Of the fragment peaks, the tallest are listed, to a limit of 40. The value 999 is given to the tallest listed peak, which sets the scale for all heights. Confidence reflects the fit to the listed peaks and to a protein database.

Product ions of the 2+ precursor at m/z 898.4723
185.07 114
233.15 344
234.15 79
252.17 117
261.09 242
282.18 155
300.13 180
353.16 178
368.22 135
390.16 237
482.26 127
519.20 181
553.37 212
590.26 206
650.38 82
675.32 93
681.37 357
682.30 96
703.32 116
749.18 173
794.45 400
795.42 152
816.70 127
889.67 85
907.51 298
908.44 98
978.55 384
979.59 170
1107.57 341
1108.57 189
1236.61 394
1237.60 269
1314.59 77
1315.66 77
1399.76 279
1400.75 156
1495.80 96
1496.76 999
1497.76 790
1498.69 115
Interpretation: YK(+8)PYEEALLQAEAPR(+10) (confident)
Modified residues: a heavy SILAC label on K2 and a heavy SILAC label on R15 | Molecular formula: C69[13C]12H124N14[15N]6O25 | Calculated mass: 1794.9271 Da | Intensity explained: 74% | Protein's organism: Homo sapiens | Observed mass: 1794.930 Da
Ion assignments:
185.07: y1+
282.18: y2+ or b2-H2O+
300.13: b2+
353.16: y3+
482.26: y4+
553.37: y5+
681.37: y6+
682.30: y6+ M+1
794.45: y7+
795.42: y7+ M+1
889.67: parent-H2O++
907.51: y8+
908.44: y8+ M+1
978.55: y9+
979.59: y9+ M+1
1107.57: y10+
1108.57: y10+ M+1
1236.61: y11+
1237.60: y11+ M+1
1314.59: b11+
1315.66: b11+ M+1
1399.76: y12+
1400.75: y12+ M+1
1496.76: y13+
1497.76: y13+ M+1

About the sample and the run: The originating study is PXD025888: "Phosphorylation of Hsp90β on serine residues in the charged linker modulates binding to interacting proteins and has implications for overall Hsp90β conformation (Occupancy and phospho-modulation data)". The analysed material came from Homo sapiens. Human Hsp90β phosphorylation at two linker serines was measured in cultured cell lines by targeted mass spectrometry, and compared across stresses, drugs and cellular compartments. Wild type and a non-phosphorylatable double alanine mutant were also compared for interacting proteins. Mass spectrometer: Orbitrap Fusion. Expect fragment mass errors of up to 0.5 m/z.